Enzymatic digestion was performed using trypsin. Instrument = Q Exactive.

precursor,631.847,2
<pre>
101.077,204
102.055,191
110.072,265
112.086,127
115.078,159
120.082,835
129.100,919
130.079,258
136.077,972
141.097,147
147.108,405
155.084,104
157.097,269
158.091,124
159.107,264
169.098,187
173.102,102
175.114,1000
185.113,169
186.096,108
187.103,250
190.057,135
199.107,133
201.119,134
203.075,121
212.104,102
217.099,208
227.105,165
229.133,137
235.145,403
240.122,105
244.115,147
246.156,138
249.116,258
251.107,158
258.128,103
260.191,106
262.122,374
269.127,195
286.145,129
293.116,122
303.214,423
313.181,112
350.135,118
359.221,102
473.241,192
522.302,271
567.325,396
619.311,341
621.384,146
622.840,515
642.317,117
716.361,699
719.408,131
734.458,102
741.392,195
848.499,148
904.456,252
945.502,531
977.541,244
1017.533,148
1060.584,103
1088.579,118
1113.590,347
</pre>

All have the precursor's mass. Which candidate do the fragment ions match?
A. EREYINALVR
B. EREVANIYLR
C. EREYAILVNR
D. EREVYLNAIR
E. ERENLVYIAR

Result: E, ERENLVYIAR.

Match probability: 0.99
Labelled peaks: 136.077 is immonium Y, 622.840 is precursor-H2O++, 567.325 is y9++, 522.302 is y4, 904.456 is b7, 977.541 is y8, 741.392 is b6, 269.127 is b2-NH3, 102.055 is a1, 1017.533 is b8, 848.499 is y7, 621.384 is y5, 246.156 is y2, 229.133 is y2-NH3, 112.086 is immonium R-NH3, 158.091 is y1-NH3, 1088.579 is b9, 642.317 is b5, 1060.584 is a9, 359.221 is y6-NH3++, 734.458 is y6